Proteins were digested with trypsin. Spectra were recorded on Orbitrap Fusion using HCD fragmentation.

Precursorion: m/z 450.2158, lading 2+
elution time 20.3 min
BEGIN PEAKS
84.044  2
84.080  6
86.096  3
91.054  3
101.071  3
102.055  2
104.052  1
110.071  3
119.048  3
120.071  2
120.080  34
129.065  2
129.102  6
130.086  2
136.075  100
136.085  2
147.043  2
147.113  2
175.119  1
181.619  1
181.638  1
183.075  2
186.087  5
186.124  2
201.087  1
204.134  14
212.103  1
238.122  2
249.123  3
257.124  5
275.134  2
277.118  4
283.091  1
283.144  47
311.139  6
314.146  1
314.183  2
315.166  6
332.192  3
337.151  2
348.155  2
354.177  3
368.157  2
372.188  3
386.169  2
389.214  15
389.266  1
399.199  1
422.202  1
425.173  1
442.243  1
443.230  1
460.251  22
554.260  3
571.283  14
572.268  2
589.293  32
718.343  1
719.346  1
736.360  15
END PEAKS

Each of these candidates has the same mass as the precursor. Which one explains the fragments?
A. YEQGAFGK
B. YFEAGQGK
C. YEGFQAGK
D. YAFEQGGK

Answer: B

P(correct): 99%
Peaks accounted for: imm. E-18 at 84.044, imm. K-17 at 84.080, imm. Q at 101.071, imm. E at 102.055, imm. F at 120.080, internal AG at 129.065, y1-18 at 129.102, y1-17 at 130.086, imm. Y at 136.075, y1 at 147.113, internal EA-18 at 183.075, internal GQ at 186.087, y2-18 at 186.124, internal EA at 201.087, y2 at 204.134, internal FE-28 at 249.123, internal AGQ at 257.124, internal FE at 277.118, a2 at 283.144, b2 at 311.139, internal AGQG at 314.146, y3-18 at 314.183, y3-17 at 315.166, y3 at 332.192, internal FEA at 348.155, y4-17 at 372.188, internal EAGQ at 386.169, y4 at 389.214, y5 at 460.251, y6-18 at 571.283, y6-17 at 572.268, y6 at 589.293, y7 at 736.360